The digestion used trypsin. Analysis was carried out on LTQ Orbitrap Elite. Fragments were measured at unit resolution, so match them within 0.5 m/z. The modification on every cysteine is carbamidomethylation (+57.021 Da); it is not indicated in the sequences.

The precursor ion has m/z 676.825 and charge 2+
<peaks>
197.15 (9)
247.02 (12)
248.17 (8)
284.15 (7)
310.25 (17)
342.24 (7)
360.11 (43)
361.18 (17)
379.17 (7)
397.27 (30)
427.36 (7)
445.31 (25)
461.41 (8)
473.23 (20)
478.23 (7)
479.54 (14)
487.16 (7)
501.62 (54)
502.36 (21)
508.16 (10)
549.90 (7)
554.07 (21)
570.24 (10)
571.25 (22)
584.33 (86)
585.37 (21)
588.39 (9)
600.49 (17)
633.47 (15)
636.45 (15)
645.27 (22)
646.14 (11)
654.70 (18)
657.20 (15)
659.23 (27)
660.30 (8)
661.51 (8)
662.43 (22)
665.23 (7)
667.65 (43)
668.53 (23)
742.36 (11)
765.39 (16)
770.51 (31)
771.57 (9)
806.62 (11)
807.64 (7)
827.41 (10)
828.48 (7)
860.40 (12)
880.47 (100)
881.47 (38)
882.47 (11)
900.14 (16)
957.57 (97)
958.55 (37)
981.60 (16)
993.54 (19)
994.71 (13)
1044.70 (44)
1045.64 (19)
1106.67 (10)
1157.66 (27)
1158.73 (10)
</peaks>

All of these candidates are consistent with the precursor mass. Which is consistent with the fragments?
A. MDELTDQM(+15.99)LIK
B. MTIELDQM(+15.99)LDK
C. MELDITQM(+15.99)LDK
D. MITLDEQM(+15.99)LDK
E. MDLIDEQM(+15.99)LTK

The answer is MDLIDEQM(+15.99)LTK, option E. Series b and y, matched ions: 3 for A, 2 for B, 0 for C, 0 for D and 13 for E.

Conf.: confident
Peaks accounted for:
508.16	y4
636.45	y5
765.39	y6
880.47	y7
993.54	y8
1106.67	y9
554.07	y9^2+
247.02	b2
360.11	b3
473.23	b4
588.39	b5
342.24	b3-H2O
570.24	b5-H2O
827.41	b7-H2O
445.31	a4
667.65	precursor-H2O^2+
881.47	y7 isotope
994.71	y8 isotope